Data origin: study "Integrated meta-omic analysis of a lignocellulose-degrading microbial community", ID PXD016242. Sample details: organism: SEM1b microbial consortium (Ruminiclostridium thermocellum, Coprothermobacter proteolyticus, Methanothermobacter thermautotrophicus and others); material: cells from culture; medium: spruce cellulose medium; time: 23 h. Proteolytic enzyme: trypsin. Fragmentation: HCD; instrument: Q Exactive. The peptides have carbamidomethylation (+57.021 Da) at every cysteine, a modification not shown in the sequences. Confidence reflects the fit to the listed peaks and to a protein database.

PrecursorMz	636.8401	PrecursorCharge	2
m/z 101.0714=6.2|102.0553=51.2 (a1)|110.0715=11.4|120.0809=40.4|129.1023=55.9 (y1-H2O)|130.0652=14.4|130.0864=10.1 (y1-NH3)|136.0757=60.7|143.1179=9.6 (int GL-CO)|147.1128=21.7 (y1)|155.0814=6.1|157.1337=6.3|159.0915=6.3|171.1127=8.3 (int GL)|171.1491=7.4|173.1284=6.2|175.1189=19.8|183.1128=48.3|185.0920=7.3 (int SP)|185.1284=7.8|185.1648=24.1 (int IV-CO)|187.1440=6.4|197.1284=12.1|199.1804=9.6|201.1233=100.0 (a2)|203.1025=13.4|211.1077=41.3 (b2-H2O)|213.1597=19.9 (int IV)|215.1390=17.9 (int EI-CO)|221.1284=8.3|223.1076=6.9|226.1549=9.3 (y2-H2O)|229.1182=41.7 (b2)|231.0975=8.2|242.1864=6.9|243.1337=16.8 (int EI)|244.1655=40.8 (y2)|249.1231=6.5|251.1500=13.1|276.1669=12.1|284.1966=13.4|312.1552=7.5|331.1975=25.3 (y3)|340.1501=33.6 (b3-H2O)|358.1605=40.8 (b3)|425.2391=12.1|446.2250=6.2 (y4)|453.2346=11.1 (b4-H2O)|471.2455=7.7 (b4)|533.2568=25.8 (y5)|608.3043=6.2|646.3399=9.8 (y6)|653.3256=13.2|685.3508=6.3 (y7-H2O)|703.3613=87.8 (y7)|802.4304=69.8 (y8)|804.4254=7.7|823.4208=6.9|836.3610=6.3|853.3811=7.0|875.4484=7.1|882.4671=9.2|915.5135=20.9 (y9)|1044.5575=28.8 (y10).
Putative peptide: EVEIVGLSDSPK
Estimated confidence: confident
Molecular formula: C55H93N13O21
Calculated monoisotopic mass: 1271.6609 Da
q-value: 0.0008
Protein: Elongation factor Tu (tuf, A3DJ00)
Protein's organism: Acetivibrio thermocellus
Specificity: one end was not made by the enzyme
Order taken from the database: E1-V2